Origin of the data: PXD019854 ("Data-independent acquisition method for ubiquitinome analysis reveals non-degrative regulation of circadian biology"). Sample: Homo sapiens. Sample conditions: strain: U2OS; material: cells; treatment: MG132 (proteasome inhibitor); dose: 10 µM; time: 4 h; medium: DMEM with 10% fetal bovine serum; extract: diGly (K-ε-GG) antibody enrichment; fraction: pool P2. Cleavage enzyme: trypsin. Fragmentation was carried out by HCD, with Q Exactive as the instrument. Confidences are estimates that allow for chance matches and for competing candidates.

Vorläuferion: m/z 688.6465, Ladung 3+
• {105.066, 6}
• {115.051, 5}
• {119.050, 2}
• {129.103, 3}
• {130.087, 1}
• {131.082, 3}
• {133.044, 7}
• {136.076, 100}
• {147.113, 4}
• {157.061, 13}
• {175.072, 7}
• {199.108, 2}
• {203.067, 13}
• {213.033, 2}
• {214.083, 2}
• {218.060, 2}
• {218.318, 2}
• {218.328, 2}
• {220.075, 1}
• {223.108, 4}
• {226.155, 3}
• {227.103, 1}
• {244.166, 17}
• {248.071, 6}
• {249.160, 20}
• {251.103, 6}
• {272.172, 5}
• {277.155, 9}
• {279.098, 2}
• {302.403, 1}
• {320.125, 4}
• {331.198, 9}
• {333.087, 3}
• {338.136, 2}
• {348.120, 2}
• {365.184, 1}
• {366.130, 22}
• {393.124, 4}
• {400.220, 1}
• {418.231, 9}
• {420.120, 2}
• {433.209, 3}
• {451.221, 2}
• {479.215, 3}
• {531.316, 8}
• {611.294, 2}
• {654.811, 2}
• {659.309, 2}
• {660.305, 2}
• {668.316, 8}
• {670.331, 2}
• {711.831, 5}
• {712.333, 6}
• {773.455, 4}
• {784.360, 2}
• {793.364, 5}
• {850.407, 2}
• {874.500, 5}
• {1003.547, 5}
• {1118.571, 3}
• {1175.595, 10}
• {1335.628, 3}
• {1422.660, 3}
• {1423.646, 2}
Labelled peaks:
147.113: y1
244.166: y2
331.198: y3
418.231: y4
531.316: y5
773.455: y6
874.500: y7
1003.547: y8
1118.571: y9
1175.595: y10
1335.628: y11
668.316: y11++
1422.660: y12
711.831: y12++
793.364: y13++
203.067: b2
366.130: b3
479.215: b4
129.103: y1-H2O
130.087: y1-NH3
226.155: y2-H2O
400.220: y4-H2O
659.309: y11-H2O++
784.360: y13-H2O++
348.120: b3-H2O
175.072: a2
338.136: a3
451.221: a4
218.060: int(C(+57.02)G)
220.075: int(SC(+57.02)-CO)
223.108: int(YS-CO)
248.071: int(SC(+57.02))
249.160: int(YL-CO)
251.103: int(YS)
277.155: int(YL)
279.098: int(DY)
333.087: int(C(+57.02)GD)
420.120: int(SC(+57.02)GD)
133.044: immonium C(cam)
136.076: immonium Y
712.333: y12++ 13C
Top candidate: SDYLYSC(+57.02)GDETK(+114.04)LSSPK, 0.99
Modified residues: carbamidomethylation on C7 and a diglycine remnant of ubiquitin on K12 | Precursor mass error: +1.1 ppm | Matched intensity: 83% | Cleavages seen: 15 of 16 | Measured neutral mass: 2062.918 Da | Residues the ladder does not order: S1-D2